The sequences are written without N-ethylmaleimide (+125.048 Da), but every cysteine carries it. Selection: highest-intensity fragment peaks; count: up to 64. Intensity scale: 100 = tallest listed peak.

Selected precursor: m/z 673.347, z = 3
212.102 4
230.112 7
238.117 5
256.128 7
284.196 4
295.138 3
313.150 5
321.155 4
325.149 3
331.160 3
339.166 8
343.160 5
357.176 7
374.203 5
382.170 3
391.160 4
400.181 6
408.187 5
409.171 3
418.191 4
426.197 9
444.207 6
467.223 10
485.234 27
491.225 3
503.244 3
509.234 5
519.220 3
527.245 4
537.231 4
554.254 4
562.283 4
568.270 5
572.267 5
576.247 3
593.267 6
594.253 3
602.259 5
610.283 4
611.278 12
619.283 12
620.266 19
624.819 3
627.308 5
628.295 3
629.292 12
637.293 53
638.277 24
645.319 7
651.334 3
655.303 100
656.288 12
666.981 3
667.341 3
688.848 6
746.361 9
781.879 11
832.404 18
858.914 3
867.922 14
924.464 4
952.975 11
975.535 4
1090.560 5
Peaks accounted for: 975.535 -> y9, 1090.560 -> y10, 624.819 -> y12 2+, 688.848 -> y14 2+, 746.361 -> y15 2+, 781.879 -> y16 2+, 832.404 -> y17 2+, 867.922 -> y18 2+, 924.464 -> y19 2+, 952.975 -> y20 2+, 284.196 -> b3, 651.334 -> y13-H2O 2+, 858.914 -> y18-H2O 2+, 667.341 -> precursor-H2O 3+
Matches: {"IGLATADGASAN(deam)GGSLFNRPK": "98%"}
Mods: deamidation on N12
Chemical formula: C86H140N26O30
Calculated mass: 2017.0229 Da
Matched intensity: 17%
Bond coverage: 10 of 20
Protein match: Nuclear segregation protein Bfr1 (FGENESH: predicted gene_11.119, A0A0K3CM39)
Taxon: Rhodotorula toruloides

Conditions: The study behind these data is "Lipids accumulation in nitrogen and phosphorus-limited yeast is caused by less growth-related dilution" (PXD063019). The study's record names Yarrowia lipolytica and Rhodotorula toruloides. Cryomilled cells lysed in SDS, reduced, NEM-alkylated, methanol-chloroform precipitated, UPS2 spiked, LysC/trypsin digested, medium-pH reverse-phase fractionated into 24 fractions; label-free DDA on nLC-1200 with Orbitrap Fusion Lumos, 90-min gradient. Experimental condition: strain: IFO0880; material: cells; method: label-free data-dependent acquisition, Orbitrap Fusion Lumos. The protease here was trypsin. Ion dissociation was performed by HCD.